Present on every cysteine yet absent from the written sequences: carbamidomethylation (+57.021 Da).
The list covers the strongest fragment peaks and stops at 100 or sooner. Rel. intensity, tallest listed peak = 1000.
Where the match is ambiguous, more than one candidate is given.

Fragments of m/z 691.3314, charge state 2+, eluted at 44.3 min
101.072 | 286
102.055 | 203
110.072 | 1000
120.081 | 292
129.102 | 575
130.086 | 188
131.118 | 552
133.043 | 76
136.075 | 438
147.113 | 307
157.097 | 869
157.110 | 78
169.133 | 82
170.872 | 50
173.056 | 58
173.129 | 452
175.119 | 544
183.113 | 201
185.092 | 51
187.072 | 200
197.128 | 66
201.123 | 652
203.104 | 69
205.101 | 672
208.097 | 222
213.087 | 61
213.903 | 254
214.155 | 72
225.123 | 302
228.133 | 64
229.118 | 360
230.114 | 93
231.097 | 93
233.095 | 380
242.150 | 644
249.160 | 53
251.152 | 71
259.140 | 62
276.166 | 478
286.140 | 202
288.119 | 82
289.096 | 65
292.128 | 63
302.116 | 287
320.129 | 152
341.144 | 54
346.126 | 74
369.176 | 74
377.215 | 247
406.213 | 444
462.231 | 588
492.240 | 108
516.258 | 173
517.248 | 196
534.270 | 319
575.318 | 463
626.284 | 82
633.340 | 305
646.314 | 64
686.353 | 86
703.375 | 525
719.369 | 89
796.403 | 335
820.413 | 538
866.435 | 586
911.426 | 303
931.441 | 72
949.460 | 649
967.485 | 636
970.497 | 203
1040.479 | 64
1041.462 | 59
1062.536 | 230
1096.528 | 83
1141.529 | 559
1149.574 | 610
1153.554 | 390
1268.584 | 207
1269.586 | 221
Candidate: LDGETYQIGETR (0.99)
Modified residues: none
Theoretical neutral mass: 1380.6521 Da
Error: -2.8 ppm
Bonds covered: 10 of 11
From protein: Uncharacterized protein (DPMN_083226, A0A9D4BI20)
Location: 233-244
Organism: Dreissena polymorpha
Neutral mass: 1380.648 Da
Residues the ladder does not order: G9-E10
Peak assignments: immonium Q (101.072) | immonium E (102.055) | immonium Y (136.075) | y(1)-H2O (157.110) | y(1) (175.119) | a(2) (201.123) | b(2) (229.118) | y(2)-NH3 (259.140) | y(2) (276.166) | b(3) (286.140) | internal GET (288.119) | y(4) (462.231) | y(5) (575.318) | y(11)-NH3++ (626.284) | y(6)-NH3 (686.353) | y(6) (703.375) | y(7) (866.435) | y(8) (967.485) | y(9) (1096.528) | y(10) (1153.554) | y(11) (1268.584) | y(11) M+1 (1269.586)

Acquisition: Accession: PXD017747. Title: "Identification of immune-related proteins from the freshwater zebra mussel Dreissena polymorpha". The sample material stems from Dreissena polymorpha. Digestion protease: trypsin. Measurements were performed with Q Exactive HF as the instrument.